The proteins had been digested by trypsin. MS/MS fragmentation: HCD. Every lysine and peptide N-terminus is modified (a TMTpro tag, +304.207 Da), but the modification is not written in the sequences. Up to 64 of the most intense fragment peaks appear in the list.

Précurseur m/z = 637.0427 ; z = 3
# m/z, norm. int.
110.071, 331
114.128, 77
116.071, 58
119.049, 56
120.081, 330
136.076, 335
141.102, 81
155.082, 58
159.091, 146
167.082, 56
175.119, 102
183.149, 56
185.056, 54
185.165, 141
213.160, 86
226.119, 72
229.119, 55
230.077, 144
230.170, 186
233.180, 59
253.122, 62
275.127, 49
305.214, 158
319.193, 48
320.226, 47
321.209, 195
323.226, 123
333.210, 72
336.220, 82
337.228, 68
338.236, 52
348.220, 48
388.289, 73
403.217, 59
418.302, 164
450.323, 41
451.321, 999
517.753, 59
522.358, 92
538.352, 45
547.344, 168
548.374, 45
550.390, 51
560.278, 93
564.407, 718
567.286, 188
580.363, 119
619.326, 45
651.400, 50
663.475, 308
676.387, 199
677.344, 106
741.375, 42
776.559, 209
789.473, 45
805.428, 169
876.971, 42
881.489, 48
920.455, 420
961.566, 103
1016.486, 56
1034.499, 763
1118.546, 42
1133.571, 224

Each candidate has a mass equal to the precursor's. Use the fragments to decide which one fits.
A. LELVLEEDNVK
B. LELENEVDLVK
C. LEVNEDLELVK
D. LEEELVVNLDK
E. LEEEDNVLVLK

E, namely LEEEDNVLVLK.

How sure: firm, 99%
Annotated peaks: [(451.32, "y1"), (564.41, "y2"), (663.48, "y3"), (776.56, "y4"), (418.30, "b1"), (547.34, "b2"), (676.39, "b3"), (805.43, "b4"), (920.46, "b5"), (1034.50, "b6"), (1133.57, "b7"), (1016.49, "b6-H2O"), (185.17, "internal-VL-CO"), (213.16, "internal-VL"), (230.08, "internal-DN"), (305.21, "cleaved tag")]